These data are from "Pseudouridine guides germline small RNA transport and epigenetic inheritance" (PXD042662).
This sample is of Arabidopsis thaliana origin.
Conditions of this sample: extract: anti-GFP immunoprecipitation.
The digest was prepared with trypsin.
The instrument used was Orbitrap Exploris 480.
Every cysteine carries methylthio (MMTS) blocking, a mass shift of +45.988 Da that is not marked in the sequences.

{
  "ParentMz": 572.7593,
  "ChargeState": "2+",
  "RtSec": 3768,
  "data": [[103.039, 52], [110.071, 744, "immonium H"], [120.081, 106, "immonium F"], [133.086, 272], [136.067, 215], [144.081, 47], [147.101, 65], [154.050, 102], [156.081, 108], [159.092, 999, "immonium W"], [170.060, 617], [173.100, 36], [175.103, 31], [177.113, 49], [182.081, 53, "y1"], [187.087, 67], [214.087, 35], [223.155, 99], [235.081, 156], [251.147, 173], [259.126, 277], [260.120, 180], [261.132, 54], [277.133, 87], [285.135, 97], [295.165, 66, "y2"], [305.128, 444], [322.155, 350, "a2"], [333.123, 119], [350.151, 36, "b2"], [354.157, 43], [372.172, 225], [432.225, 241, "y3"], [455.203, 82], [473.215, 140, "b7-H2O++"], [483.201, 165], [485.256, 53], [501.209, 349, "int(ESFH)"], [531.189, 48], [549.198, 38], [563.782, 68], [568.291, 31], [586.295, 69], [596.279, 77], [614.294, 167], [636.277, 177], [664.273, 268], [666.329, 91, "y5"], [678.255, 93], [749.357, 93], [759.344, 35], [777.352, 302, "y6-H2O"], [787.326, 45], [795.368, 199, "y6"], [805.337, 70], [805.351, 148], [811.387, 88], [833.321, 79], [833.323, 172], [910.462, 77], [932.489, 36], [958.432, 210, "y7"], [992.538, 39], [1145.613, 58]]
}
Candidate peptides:
* WYESFHIY (confident)
Formula: C58H69N11O14 | Matched intensity: 40% | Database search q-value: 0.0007 | Measured neutral mass: 1143.504 Da | Cleavage: one end was not made by the enzyme